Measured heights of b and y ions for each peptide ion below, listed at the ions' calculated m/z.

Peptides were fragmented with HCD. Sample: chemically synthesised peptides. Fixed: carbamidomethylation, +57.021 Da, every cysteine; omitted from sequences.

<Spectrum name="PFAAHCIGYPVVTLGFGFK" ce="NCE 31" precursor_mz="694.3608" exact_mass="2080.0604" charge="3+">
<mz_array>147.1128 245.1284 262.6344 294.1812 316.1656 342.6497 351.2027 387.2027 399.1918 427.7025 498.2711 509.2342 524.2616 532.8106 555.2925 557.7606 607.2948 614.3422 668.3766 684.2922 707.3528 769.4243 797.3763 854.3978 868.4927 967.5612 992.5111 1017.4611 1064.6139 1213.5823 1227.6772 1284.6987</mz_array>
<intensity_array>0.050 0.080 0.010 0.050 0.050 0.240 0.130 0.030 0.080 0.280 0.110 0.170 0.130 0.350 0.420 0.200 0.070 0.030 0.280 0.150 0.030 0.670 0.100 0.480 1.000 0.280 0.010 0.670 0.680 0.070 0.010 0.070</intensity_array>
<ann>"y1" "b2" "b5 2+" "y2" "b3" "b6 2+" "y3" "b4" "b7 2+" "b8 2+" "y4" "b9 2+" "b5" "y10 2+" "y5" "b10 2+" "b11 2+" "y11 2+" "y6" "b6" "b13 2+" "y7" "b7" "b8" "y8" "y9" "y18 2+" "b9" "y10" "b11" "y11" "y12"</ann>
</Spectrum>

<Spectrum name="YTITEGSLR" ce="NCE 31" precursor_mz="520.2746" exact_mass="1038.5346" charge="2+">
<mz_array>175.1190 265.1183 288.2030 331.6770 375.2350 388.2191 432.2565 479.2500 561.2991 662.3468 775.4308 876.4785</mz_array>
<intensity_array>0.050 0.350 0.010 0.020 0.030 0.030 0.280 0.020 0.330 1.000 0.770 0.220</intensity_array>
<ann>"y1" "b2" "y2" "y6 2+" "y3" "y7 2+" "y4" "b4" "y5" "y6" "y7" "y8"</ann>
</Spectrum>

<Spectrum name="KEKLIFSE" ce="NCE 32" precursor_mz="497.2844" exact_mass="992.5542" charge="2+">
<mz_array>148.0604 235.0925 258.1448 380.2418 382.1609 386.2398 423.7578 495.2449 499.3239 612.4079 736.4240 759.4763 846.5084 865.4666</mz_array>
<intensity_array>0.600 1.000 0.090 0.040 0.160 0.080 0.040 0.030 0.150 0.270 0.120 0.320 0.130 0.130</intensity_array>
<ann>"y1" "y2" "b2" "b6 2+" "y3" "b3" "b7 2+" "y4" "b4" "b5" "y6" "b6" "b7" "y7"</ann>
</Spectrum>

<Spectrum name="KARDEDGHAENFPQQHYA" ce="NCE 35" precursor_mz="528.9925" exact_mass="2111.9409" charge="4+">
<mz_array>236.1373 253.1183 303.8106 327.4897 356.2405 358.1721 370.5038 372.1772 390.1772 408.5182 445.7114 455.2123 457.5410 471.2674 490.7309 518.2358 548.2342 555.2521 600.3100 612.2736 646.2944 685.8078 715.3369 734.3342 743.3471 772.3584 798.3635 909.4173</mz_array>
<intensity_array>0.020 0.140 0.050 0.020 0.010 0.010 0.150 0.480 0.260 0.320 0.040 0.360 0.040 0.030 0.330 0.090 0.040 0.360 0.010 1.000 0.070 0.250 0.060 0.010 0.320 0.020 0.020 0.030</intensity_array>
<ann>"b4 2+" "y2" "b8 3+" "b9 3+" "b3" "b6 2+" "b10 3+" "y6 2+" "y3" "b11 3+" "y7 2+" "b8 2+" "b12 3+" "b4" "b9 2+" "y4" "y14 3+" "b10 2+" "b5" "b11 2+" "y5" "b12 2+" "b6" "b13 2+" "y6" "b7" "b14 2+" "b8"</ann>
</Spectrum>